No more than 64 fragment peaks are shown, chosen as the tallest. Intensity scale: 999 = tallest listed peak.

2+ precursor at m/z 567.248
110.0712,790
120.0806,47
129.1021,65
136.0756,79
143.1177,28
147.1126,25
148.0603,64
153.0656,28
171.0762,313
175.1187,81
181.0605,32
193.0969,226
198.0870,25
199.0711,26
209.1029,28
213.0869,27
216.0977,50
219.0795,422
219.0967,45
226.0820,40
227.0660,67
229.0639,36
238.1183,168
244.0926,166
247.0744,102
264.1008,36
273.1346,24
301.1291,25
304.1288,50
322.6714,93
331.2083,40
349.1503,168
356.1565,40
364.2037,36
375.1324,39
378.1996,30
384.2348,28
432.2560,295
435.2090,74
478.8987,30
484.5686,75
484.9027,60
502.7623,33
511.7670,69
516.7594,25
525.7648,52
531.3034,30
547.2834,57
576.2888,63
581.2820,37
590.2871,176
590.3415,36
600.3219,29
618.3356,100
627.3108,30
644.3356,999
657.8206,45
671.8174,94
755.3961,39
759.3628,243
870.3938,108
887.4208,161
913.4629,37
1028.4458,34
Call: DMQDPDTGVR
ID confidence: confident
PTMs: none
Formula: C44H72N14O19S
Intensity explained: 46%
Bond coverage: 7 of 9
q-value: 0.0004
Protein: Regulator of G-protein signaling 9 (RGS9, O46469)
Species: Bos taurus
Fragment annotation: 175.1187 y1, 213.0869 internal DP, 216.0977 internal QD-CO, 219.0795 a2, 229.0639 b2-H2O, 244.0926 internal QD, 247.0744 b2, 322.6714 y6^2, 331.2083 y3, 375.1324 b3, 432.2560 y4, 435.2090 y8-H2O^2, 547.2834 y5, 627.3108 y6-NH3, 644.3356 y6, 759.3628 y7, 870.3938 y8-NH3, 887.4208 y8

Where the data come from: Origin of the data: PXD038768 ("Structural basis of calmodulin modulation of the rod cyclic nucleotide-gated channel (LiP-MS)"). The sample under study is from Bos taurus. The proteins were cleaved with trypsin. Fragmentation: HCD; instrument: Orbitrap Exploris 480.